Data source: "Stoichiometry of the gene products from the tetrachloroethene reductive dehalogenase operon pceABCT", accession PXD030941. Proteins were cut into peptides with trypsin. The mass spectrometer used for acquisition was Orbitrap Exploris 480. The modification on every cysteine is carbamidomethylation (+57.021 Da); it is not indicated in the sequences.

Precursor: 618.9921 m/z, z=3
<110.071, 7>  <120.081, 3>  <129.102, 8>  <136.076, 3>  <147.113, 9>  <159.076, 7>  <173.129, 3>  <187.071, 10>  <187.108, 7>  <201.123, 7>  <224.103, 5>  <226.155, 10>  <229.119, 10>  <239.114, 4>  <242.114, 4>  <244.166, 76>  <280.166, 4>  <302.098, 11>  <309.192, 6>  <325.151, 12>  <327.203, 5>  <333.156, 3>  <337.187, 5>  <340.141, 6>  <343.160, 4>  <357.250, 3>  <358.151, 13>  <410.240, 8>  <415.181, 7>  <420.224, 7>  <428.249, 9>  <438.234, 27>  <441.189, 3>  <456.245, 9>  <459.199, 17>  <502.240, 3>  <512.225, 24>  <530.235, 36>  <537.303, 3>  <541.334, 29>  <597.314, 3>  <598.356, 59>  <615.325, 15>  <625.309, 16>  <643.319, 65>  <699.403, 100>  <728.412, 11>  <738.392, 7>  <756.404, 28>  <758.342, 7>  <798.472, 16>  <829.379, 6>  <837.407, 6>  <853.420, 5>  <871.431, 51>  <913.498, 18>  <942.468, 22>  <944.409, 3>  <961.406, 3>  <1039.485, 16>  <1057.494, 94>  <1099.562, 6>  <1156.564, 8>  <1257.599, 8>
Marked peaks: 147.113 -> y1; 244.166 -> y2; 357.250 -> y3; 541.334 -> y5; 598.356 -> y6; 699.403 -> y7; 798.472 -> y8; 913.498 -> y9; 1099.562 -> y11; 358.151 -> b3; 459.199 -> b4; 530.235 -> b5; 643.319 -> b6; 756.404 -> b7; 871.431 -> b8; 942.468 -> b9; 1057.494 -> b10; 1156.564 -> b11; 1257.599 -> b12; 129.102 -> y1-H2O; 226.155 -> y2-H2O; 340.141 -> b3-H2O; 441.189 -> b4-H2O; 512.225 -> b5-H2O; 625.309 -> b6-H2O; 738.392 -> b7-H2O; 853.420 -> b8-H2O; 1039.485 -> b10-H2O; 502.240 -> a5; 615.325 -> a6; 728.412 -> a7; 159.076 -> TG internal; 173.129 -> VT-CO internal; 187.071 -> DA internal; 201.123 -> VT internal; 224.103 -> GPS-H2O internal; 229.119 -> LD internal; 239.114 -> HT internal; 242.114 -> GPS internal; 302.098 -> DAD internal; 343.160 -> TGPS internal; 415.181 -> LDAD internal; 110.071 -> immonium H; 136.076 -> immonium Y
Putative peptide: GYHTAILDADVTGPSIPK
Confidence: 0.99
Mods: none | Monoisotopic mass: 1853.9523 Da | Matched intensity: 86% | Backbone bonds with an ion: 14 of 17 | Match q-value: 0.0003 | Precursor neutral mass: 1853.954 Da